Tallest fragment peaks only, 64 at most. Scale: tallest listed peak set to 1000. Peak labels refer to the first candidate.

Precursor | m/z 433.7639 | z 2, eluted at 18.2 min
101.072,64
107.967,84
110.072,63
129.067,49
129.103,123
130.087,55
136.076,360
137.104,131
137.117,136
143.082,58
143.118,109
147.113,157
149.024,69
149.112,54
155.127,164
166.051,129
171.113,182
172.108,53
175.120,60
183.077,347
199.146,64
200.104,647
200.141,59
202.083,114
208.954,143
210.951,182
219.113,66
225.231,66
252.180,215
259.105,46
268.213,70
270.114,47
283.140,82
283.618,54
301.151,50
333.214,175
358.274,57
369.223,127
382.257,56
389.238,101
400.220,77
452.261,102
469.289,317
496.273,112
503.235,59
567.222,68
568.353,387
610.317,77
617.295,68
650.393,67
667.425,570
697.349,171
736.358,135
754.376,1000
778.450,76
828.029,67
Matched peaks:
mz,ion
155.127,y1
268.213,y2
382.257,y3
469.289,y4
568.353,y5
667.425,y6
200.104,b2
137.117,y1-18
452.261,y4-17
650.393,y6-17
778.450,y7-17
389.238,y7-18^2
183.077,b2-17
172.108,a2
283.140,int(VSN-18)
301.151,int(VSN)
400.220,int(VVSN)
101.072,imm(Q)
Sequences that fit:
  AQVVSNLK[Label:13C(6)15N(2)] [99%]
Monoisotopic mass: 865.5113 Da | Error: +2.3 ppm | Cleavages seen: 6 of 7 | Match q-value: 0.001 | Protein match: Talin-1 (TLN1, Q9Y490) | Position in protein: 1299-1306 | Organism: Homo sapiens | Stretches of unproven order: A1-Q2

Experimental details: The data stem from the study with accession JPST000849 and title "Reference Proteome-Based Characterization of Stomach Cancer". Taxon: Homo sapiens. Recorded for this sample: strain: MKN-74; material: cells; health: stomach cancer; fraction: fraction 7. The proteins had been digested by trypsin. The spectra come from Q Exactive, and fragmentation was by HCD.